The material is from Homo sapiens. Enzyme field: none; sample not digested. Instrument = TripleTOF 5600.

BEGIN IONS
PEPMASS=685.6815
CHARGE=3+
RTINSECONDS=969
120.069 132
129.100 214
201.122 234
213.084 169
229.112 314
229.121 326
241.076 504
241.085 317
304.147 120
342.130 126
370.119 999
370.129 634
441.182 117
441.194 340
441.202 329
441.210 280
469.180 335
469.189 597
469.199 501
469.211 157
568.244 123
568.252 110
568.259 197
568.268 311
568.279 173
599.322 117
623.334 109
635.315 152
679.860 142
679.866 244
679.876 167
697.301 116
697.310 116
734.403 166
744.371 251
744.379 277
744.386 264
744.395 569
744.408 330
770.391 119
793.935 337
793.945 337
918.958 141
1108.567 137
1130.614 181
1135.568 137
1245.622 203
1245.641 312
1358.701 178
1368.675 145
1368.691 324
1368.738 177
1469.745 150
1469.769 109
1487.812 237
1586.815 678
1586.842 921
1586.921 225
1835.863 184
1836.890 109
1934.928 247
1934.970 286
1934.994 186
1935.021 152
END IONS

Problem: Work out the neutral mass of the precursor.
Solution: 2054.023 Da, the result of (m/z minus 1.00728) times 3.

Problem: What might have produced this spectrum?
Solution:
1. (-17.03)-QEEVVEIDGKQVQQKDVT (high)

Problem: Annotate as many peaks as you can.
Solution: 120.07: y1; 201.12: y2-H2O; 213.08: a2; 241.09: b2; 342.13: a3; 370.13: b3; 441.19: a4; 469.19: b4; 568.26: b5; 623.33: y11^2; 679.87: y12^2; 697.30: b6; 744.39: y13^2; 793.94: y14^2; 918.96: b16^2; 1130.61: y10; 1245.64: y11; 1358.70: y12; 1469.77: y13-H2O; 1487.81: y13; 1586.84: y14; 1836.89: b16

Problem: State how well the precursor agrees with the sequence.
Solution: Against the calculated m/z of 685.6795, the error is +2.9 ppm.

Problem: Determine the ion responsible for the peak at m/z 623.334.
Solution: At m/z 623.334 the ion is y11^2, which denotes the last 11 residues (DGKQVQQKDVT), charge 2+.

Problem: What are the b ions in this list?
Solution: b2, b3, b4, b5, b6 and b16.

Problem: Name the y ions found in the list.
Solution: y1, y10, y11, y12, y13 and y14.